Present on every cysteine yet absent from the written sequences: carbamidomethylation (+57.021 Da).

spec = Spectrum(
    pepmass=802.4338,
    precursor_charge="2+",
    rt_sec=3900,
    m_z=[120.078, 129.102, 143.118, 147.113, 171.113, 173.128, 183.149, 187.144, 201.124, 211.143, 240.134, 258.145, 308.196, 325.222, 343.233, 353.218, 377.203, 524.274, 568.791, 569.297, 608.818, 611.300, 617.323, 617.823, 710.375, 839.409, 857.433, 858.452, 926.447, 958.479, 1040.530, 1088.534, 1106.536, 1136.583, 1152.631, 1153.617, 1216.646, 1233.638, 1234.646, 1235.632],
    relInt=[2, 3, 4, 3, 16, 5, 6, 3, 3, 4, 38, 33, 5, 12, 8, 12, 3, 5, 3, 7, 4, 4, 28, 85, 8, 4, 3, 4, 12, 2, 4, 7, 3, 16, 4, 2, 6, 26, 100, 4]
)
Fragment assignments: 147.113: y1, 377.203: y3, 524.274: y4, 839.409: y7, 926.447: y8, 1136.583: y10, 568.791: y10++, 1233.638: y11, 617.323: y11++, 171.113: b2, 258.145: b3, 129.102: y1-H2O, 240.134: b3-H2O, 353.218: b4-H2O, 143.118: a2, 173.128: internal SL-CO, 183.149: internal LP-CO, 201.124: internal SL, 211.143: internal LP, 308.196: internal LPP, 611.300: internal PPISSE, 120.078: imm F
Sequences that fit:
- VASLPPISSEVFTEK (confidence 0.98)
Modified residues: none
Error: +1.6 ppm
Bonds covered: 9 of 14
Species: Sordaria macrospora

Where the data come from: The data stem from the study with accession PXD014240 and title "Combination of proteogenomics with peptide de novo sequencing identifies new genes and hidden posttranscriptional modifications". Sample source (organism): Sordaria macrospora. Experimental condition: strain: R19027 (wild type); genotype: wild type; genome: PRJNA391581; material: mycelium; time: 7 days; medium: BMM liquid medium; method: trypsin digestion, pH 8. Peptides were produced with trypsin as the protease.